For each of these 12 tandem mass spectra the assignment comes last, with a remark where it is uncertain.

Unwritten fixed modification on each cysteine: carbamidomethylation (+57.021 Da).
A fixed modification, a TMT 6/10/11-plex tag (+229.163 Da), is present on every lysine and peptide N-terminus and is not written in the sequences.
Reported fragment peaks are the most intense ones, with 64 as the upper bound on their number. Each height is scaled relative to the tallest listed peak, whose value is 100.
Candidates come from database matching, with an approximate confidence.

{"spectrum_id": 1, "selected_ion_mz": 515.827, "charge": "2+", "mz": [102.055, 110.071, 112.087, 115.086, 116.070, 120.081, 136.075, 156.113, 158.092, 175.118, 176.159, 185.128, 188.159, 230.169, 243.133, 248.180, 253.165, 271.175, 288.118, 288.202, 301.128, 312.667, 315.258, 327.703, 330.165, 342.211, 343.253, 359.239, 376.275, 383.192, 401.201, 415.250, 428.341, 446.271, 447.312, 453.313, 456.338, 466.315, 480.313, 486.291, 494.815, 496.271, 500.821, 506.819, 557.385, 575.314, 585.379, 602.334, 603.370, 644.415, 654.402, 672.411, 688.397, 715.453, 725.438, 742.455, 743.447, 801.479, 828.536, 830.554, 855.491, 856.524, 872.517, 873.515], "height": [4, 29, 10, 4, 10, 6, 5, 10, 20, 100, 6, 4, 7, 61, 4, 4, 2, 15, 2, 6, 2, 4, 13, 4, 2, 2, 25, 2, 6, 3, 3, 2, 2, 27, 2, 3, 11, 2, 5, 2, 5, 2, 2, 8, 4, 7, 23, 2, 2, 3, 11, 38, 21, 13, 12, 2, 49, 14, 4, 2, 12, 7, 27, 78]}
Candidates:
#1 LLESALR - probable
Identified fragments:
ion	m/z
y1	175.118
y2	288.202
y3	359.239
y4	446.271
y5	575.314
y6	688.397
b1	343.253
b2	456.338
b3	585.379
b4	672.411
b5	743.447
b6	856.524
y1-NH3	158.092
y2-NH3	271.175
y3-NH3	342.211
b4-H2O	654.402
b5-H2O	725.438
a1	315.258
a2	428.341
a3	557.385
a4	644.415
a5	715.453
a6	828.536
prec-H2O^2	506.819
int. AL	185.128
int. LE	243.133
int. ESA	288.118
int. LES	330.165
int. LESA	401.201
imm. E	102.055
imm. R-NH3	112.087
cleaved tag	230.169

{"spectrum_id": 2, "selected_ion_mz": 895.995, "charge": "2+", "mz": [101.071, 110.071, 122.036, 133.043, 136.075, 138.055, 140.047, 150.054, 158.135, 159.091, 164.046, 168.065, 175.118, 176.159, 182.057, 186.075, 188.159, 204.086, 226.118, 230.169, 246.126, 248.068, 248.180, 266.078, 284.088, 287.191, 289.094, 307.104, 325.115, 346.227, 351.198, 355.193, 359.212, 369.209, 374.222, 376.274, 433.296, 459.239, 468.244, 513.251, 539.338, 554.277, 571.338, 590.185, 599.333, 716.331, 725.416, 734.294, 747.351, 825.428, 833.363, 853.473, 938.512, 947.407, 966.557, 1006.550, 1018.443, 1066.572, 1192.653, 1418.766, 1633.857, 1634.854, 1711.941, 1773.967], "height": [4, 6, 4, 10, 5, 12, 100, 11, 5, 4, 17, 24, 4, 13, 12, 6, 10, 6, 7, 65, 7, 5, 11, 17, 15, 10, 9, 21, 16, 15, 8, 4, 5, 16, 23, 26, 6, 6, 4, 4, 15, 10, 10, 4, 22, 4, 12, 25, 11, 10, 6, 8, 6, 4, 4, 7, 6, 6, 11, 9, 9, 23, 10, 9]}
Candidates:
#1 GSPQPEIQWYK - confident
Identified fragments:
ion	m/z
y1	376.274
y2	539.338
y3	725.416
y4	853.473
y5	966.557
y7	1192.653
b1	287.191
b2	374.222
b4	599.333
b6	825.428
b7	938.512
b8	1066.572
a2	346.227
a4	571.338
int. QPEI	468.244
imm. Q	101.071
imm. Y	136.075
imm. W	159.091
cleaved tag	230.169

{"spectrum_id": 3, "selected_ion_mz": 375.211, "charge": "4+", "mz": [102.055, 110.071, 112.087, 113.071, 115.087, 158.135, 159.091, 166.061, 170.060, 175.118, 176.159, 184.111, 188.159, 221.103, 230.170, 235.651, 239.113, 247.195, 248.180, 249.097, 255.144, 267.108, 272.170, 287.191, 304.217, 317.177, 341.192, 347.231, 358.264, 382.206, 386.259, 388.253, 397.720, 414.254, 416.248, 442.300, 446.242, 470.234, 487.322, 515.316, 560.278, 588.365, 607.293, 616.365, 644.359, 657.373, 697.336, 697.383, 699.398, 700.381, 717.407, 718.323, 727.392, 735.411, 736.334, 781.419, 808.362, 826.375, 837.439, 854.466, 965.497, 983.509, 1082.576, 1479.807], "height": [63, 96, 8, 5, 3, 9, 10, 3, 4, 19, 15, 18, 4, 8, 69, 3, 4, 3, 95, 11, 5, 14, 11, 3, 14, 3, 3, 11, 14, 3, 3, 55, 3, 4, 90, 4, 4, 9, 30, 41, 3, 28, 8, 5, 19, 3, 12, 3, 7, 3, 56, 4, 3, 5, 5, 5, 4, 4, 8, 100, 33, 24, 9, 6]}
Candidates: none found

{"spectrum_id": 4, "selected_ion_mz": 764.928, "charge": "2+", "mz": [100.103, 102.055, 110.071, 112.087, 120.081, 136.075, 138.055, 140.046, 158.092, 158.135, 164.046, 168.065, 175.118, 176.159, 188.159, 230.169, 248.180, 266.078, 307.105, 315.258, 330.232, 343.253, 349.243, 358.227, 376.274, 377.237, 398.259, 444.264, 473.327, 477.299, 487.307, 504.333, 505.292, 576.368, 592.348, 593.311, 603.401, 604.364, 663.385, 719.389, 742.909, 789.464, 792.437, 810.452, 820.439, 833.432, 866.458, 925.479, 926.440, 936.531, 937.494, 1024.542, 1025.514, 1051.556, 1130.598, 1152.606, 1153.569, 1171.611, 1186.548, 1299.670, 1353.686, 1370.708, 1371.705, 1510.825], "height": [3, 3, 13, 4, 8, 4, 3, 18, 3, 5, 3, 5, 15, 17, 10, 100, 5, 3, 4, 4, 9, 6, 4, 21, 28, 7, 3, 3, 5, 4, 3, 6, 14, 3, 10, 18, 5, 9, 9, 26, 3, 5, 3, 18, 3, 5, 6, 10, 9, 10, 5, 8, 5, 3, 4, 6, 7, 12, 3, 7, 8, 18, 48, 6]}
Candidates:
#1 QFVDFASEK - probable
Identified fragments:
ion	m/z
y1	376.274
y3	592.348
y4	663.385
y5	810.452
y6	925.479
y8	1171.611
b1	358.227
b2	505.292
b3	604.364
b4	719.389
b5	866.458
b6	937.494
b8	1153.569
y2-H2O	487.307
y5-H2O	792.437
a1	330.232
a2	477.299
a3	576.368
imm. E	102.055
imm. F	120.081
cleaved tag	230.169

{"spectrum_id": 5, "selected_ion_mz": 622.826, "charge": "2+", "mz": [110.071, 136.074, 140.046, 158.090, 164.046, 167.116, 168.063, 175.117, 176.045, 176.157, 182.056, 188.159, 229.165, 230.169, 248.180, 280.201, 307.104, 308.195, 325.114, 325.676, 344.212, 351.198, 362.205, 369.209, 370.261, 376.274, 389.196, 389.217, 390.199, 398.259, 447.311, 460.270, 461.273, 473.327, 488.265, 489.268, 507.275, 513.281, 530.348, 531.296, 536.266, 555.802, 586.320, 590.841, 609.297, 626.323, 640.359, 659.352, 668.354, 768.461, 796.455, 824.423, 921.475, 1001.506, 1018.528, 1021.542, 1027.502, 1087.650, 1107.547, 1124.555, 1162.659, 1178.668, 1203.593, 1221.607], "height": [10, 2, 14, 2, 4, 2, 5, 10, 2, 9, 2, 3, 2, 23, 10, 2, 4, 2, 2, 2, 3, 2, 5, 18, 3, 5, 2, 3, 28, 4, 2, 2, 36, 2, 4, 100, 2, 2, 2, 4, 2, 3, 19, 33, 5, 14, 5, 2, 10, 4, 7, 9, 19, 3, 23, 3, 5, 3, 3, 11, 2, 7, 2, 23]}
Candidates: no peptide assigned

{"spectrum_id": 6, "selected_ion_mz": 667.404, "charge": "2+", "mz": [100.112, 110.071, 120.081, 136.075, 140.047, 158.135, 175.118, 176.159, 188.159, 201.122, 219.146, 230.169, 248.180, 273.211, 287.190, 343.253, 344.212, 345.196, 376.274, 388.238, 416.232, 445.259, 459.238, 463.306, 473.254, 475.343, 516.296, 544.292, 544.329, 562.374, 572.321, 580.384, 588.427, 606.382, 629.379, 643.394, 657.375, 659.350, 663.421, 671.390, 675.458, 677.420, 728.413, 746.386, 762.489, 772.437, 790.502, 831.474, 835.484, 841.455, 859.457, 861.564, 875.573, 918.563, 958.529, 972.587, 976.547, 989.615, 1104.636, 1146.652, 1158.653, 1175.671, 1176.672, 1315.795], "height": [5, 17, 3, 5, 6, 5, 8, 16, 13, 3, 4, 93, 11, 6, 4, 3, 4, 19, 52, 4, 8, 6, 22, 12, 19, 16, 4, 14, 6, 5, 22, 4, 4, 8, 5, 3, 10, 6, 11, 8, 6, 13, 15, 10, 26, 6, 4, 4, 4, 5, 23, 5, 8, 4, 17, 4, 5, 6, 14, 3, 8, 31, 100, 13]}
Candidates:
#1 GEQIAMVK - probable
Identified fragments:
ion	m/z
y1	376.274
y2	475.343
y3	606.382
y4	677.420
y5	790.502
y6	918.563
b1	287.190
b2	416.232
b3	544.292
b4	657.375
b5	728.413
b6	859.457
b7	958.529
a2	388.238
a3	516.296
a4	629.379
cleaved tag	230.169

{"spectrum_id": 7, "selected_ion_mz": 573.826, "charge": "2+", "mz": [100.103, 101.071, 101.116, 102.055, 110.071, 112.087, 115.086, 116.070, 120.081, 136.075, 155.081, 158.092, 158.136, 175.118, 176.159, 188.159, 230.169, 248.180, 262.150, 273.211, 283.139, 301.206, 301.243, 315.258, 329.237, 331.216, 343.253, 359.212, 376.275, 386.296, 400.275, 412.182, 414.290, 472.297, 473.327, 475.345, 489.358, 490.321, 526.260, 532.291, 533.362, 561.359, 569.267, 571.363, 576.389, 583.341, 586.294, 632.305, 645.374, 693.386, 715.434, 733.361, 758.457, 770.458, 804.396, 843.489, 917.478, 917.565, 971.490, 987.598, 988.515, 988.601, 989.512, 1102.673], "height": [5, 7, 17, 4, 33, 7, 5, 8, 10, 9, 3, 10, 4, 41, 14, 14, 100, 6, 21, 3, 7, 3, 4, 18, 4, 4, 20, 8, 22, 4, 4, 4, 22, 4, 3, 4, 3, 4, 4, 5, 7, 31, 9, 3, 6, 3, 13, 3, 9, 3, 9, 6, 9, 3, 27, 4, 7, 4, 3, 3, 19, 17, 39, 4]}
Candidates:
#1 IAFPGQER - probable
Identified fragments:
ion	m/z
y1	175.118
y5	586.294
y6	733.361
y7	804.396
b1	343.253
b2	414.290
b3	561.359
b5	715.434
b6	843.489
y1-NH3	158.092
y5-NH3	569.267
a1	315.258
a2	386.296
a3	533.362
int. PGQ	283.139
int. PGQE	412.182
imm. Q	101.071
imm. E	102.055
imm. R-NH3	112.087
imm. F	120.081
cleaved tag	230.169

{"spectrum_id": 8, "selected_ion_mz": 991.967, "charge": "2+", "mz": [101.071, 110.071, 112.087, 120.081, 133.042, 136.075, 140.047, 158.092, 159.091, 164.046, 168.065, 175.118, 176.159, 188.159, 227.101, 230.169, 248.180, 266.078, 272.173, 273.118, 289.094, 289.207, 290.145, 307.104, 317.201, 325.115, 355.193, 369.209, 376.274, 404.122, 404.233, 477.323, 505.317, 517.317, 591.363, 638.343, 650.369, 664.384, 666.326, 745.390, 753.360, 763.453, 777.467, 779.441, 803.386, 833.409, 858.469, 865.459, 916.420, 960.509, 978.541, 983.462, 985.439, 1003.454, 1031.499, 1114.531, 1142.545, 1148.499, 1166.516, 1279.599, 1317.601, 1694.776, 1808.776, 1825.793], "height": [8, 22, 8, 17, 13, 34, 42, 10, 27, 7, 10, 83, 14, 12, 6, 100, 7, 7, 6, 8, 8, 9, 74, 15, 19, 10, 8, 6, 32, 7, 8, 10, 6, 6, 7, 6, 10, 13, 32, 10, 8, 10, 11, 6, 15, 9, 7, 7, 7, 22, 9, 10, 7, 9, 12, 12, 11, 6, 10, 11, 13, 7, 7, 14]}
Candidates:
#1 SSFDSYSYLWLDDR - confident
Identified fragments:
ion	m/z
y1	175.118
y2	290.145
y10	1317.601
b1	317.201
b2	404.233
b4	666.326
b5	753.360
b6	916.420
b7	1003.454
b8	1166.516
b9	1279.599
y1-NH3	158.092
y2-NH3	273.118
b7-H2O	985.439
b8-H2O	1148.499
a1	289.207
prec-NH3^2	983.462
imm. R-NH3	112.087
imm. F	120.081
imm. Y	136.075
imm. W	159.091
cleaved tag	230.169

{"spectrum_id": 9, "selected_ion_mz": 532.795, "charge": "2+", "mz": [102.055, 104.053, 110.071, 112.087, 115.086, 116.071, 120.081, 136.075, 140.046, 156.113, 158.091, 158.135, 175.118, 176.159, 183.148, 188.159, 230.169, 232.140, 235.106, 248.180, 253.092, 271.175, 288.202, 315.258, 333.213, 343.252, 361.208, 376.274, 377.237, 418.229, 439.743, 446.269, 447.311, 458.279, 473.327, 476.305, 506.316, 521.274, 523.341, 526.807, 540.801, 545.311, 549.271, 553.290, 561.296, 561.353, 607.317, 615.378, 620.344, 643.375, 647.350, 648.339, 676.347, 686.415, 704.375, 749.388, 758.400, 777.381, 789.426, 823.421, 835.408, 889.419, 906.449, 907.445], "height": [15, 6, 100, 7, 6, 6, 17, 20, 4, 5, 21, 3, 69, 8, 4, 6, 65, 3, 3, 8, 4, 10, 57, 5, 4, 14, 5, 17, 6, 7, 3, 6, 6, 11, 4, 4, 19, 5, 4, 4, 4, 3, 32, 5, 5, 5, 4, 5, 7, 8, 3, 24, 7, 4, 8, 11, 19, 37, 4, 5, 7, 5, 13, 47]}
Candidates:
#1 MGMVELR - probable
Identified fragments:
ion	m/z
y1	175.118
y2	288.202
y5	647.350
y6	704.375
b1	361.208
b2	418.229
b3	549.271
b4	648.339
b5	777.381
y1-NH3	158.091
y2-NH3	271.175
a1	333.213
a3	521.274
a4	620.344
a5	749.388
imm. E	102.055
imm. M	104.053
imm. R-NH3	112.087
cleaved tag	230.169

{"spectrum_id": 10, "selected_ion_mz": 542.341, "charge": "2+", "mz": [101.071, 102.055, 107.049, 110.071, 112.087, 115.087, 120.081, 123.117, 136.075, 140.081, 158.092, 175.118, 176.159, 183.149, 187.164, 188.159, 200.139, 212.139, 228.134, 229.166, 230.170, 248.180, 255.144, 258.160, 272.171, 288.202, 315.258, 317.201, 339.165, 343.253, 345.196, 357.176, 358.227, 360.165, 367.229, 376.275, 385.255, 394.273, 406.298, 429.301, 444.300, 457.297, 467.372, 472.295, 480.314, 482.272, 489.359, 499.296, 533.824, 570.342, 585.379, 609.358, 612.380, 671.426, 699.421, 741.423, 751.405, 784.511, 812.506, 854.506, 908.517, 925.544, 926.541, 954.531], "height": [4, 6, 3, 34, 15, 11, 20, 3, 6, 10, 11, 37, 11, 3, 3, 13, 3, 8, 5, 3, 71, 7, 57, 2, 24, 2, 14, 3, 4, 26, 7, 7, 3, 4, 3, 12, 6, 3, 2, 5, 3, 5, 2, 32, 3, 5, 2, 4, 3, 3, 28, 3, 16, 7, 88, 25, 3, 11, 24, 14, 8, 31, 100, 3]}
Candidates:
#1 IEINIPR - probable
Identified fragments:
ion	m/z
y1	175.118
y2	272.171
y3	385.255
y4	499.296
y5	612.380
y6	741.423
b1	343.253
b2	472.295
b3	585.379
b4	699.421
b5	812.506
y1-NH3	158.092
y2-NH3	255.144
y4-NH3	482.272
a1	315.258
a2	444.300
a4	671.426
a5	784.511
prec-NH3^2	533.824
int. IN-CO	200.139
int. IN	228.134
int. EIN-H2O	339.165
int. EIN	357.176
imm. E	102.055
imm. R-NH3	112.087
cleaved tag	230.170

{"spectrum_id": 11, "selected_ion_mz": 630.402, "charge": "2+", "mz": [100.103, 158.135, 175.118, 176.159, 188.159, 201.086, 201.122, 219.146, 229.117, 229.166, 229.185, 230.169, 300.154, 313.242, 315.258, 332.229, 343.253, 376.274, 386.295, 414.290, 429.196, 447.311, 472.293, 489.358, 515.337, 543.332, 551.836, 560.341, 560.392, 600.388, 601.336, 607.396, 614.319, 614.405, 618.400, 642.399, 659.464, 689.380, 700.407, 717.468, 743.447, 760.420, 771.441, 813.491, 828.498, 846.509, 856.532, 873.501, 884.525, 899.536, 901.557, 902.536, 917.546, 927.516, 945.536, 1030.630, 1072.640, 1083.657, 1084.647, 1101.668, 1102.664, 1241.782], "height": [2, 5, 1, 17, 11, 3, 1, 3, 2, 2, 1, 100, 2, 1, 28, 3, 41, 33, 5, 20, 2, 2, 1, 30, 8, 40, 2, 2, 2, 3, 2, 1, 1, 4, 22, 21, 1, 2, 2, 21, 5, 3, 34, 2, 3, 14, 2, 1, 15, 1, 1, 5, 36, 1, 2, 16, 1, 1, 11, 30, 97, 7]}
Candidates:
#1 LAEVELK - probable
Identified fragments:
ion	m/z
y1	376.274
y2	489.358
y3	618.400
y4	717.468
y5	846.509
y6	917.546
b1	343.253
b2	414.290
b3	543.332
b4	642.399
b5	771.441
b6	884.525
y3-H2O	600.388
y5-H2O	828.498
y6-H2O	899.536
a1	315.258
a2	386.295
a3	515.337
a4	614.405
a5	743.447
a6	856.532
int. AE	201.086
int. EV-CO	201.122
int. EV	229.117
int. AEV	300.154
int. AEVE	429.196
cleaved tag	230.169

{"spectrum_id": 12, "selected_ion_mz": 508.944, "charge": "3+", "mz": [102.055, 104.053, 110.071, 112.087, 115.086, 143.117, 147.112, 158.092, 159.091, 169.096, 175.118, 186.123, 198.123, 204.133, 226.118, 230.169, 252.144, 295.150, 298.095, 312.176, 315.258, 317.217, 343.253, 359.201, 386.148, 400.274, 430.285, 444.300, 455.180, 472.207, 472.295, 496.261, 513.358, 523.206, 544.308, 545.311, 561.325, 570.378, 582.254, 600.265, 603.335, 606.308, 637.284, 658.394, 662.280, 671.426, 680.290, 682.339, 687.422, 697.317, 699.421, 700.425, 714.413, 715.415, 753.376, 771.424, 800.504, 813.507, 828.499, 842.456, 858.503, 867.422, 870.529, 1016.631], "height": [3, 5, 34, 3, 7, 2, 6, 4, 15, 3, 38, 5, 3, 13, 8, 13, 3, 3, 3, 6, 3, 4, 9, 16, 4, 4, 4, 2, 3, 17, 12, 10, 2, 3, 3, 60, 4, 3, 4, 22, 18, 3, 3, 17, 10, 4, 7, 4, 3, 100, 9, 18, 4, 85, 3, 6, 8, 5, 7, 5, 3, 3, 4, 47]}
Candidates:
#1 LSDLGLPQCHR - confident
Identified fragments:
ion	m/z
y1	175.118
y2	312.176
y3	472.207
y4	600.265
y5	697.317
y7	867.422
b1	343.253
b2	430.285
b3	545.311
b4	658.394
b5	715.415
b6	828.499
y1-NH3	158.092
y2-NH3	295.150
y3-NH3	455.180
y4-H2O	582.254
y5-NH3	680.290
a1	315.258
a5	687.422
a6	800.504
int. PQ-CO	198.123
int. PQ	226.118
int. CH	298.095
int. PQC	386.148
int. PQCH	523.206
imm. H	110.071
imm. R-NH3	112.087
cleaved tag	230.169

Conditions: Origin (species): Nematostella vectensis. The digesting enzyme was trypsin. MS used: Q Exactive.